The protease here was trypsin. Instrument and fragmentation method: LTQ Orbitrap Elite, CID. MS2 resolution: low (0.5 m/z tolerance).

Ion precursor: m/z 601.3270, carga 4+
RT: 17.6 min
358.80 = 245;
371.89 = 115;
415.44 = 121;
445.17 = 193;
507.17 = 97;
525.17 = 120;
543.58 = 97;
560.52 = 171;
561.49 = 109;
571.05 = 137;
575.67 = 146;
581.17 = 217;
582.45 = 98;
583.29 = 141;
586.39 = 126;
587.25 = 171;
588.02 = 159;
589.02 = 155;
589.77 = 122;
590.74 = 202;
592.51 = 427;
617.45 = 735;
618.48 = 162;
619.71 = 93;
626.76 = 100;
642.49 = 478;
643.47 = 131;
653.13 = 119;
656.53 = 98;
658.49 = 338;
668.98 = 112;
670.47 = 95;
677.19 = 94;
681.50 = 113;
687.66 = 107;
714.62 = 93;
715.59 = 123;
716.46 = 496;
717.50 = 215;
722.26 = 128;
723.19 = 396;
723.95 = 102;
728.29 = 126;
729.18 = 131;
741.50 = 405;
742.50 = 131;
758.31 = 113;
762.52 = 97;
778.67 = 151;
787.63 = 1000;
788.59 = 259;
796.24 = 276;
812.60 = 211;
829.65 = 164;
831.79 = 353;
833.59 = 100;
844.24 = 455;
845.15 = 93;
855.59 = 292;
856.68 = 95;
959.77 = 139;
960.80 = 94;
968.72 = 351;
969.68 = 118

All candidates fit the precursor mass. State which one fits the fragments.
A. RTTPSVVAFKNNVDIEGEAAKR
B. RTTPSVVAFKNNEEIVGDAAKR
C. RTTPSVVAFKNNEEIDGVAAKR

Result: B, RTTPSVVAFKNNEEIVGDAAKR. How many b and y ions match? 15 for A, 24 for B and 22 for C.

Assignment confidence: almost certain
Peak annotations:
| m/z | ion |
|---|---|
| 560.52 | y5 |
| 592.51 | b11-H2O(2+) or y11-H2O(2+) |
| 617.45 | y6 |
| 618.48 | y6 M+1 |
| 642.49 | b6 |
| 643.47 | b6 M+1 |
| 658.49 | y12(2+) or b12(2+) |
| 716.46 | y7 |
| 717.50 | y7 M+1 |
| 723.19 | b13(2+) |
| 741.50 | b7 |
| 742.50 | b7 M+1 |
| 787.63 | b14(2+) |
| 796.24 | y14(2+) |
| 812.60 | b8 |
| 829.65 | y8 |
| 831.79 | y15(2+) |
| 844.24 | b15(2+) |
| 959.77 | b9 |
| 960.80 | b9 M+1 |